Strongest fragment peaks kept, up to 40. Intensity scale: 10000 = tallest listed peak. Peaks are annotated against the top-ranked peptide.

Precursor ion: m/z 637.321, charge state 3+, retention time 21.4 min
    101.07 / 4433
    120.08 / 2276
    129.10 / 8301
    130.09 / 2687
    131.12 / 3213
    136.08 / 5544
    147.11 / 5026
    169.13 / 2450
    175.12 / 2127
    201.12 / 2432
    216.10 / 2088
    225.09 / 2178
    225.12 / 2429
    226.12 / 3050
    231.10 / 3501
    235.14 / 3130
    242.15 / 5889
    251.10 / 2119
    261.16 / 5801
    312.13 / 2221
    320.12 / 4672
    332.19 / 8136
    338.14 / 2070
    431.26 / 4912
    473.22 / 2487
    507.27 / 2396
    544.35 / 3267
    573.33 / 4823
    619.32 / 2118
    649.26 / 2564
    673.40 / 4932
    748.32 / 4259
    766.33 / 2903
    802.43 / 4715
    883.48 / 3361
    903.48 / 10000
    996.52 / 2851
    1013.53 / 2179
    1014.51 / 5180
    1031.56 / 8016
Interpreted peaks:
- 147.11: y1
- 261.16: y2
- 332.19: y3
- 431.26: y4
- 544.35: y5
- 673.40: y6
- 802.43: y7
- 903.48: y8
- 766.33: b8
- 129.10: y1-H2O
- 130.09: y1-NH3
- 1013.53: y9-H2O
- 1014.51: y9-NH3
- 507.27: y9-H2O^2+
- 312.13: b4-H2O
- 649.26: b7-H2O
- 748.32: b8-H2O
- 216.10: int. SQ
- 231.10: int. TE
- 242.15: int. LQ
- 251.10: int. SY
- 320.12: int. SSY-H2O
- 338.14: int. SSY
- 473.22: int. TEEL
- 101.07: immonium Q
- 136.08: immonium Y
Hits:
1. GGSQSSYVLQTEELVANK - 0.99
Mods: none | Elemental formula: C81H132N22O31 | Organism: Homo sapiens | Neutral mass: 1908.941 Da

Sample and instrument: Organism(s): Homo sapiens. Experimental condition: material: sperm; extract: acid-extracted protamines, gel bands of protamine 1 and 2. The proteins were cleaved with trypsin. What were the spectra measured on? Orbitrap Fusion Lumos.